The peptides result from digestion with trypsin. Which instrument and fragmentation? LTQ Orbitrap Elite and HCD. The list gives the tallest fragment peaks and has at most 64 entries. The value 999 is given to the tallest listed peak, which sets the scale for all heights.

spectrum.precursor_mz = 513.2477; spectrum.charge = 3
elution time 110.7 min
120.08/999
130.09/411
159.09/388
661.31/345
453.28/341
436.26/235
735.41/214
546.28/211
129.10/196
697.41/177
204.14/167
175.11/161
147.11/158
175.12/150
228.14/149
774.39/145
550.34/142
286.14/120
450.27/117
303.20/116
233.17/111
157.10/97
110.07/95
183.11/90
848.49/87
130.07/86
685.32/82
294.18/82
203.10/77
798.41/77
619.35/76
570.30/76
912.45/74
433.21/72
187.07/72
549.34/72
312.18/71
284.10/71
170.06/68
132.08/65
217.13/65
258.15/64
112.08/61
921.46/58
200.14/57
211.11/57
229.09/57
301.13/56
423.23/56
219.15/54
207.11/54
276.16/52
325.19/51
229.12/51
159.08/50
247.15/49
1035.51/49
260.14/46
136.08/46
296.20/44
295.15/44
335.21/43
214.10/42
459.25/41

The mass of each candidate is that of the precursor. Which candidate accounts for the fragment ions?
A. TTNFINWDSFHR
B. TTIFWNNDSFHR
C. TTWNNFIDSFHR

C = TTWNNFIDSFHR.

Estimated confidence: 0.99
Peak assignments:
m/z 120.08: imm. F
m/z 159.09: imm. W
m/z 661.31: y5
m/z 546.28: y4
m/z 175.11: a2
m/z 175.12: y1
m/z 774.39: y6
m/z 110.07: imm. H
m/z 203.10: b2
m/z 312.18: y2
m/z 921.46: y7
m/z 1035.51: y8
m/z 295.15: y2-NH3
m/z 459.25: y3
Probably co-isolated: LNIDFFEK [z=2] - y1 147.11, b2 228.14, y2 276.16, y3 423.23, y4 570.30, y5 685.32, y6 798.41, y7 912.45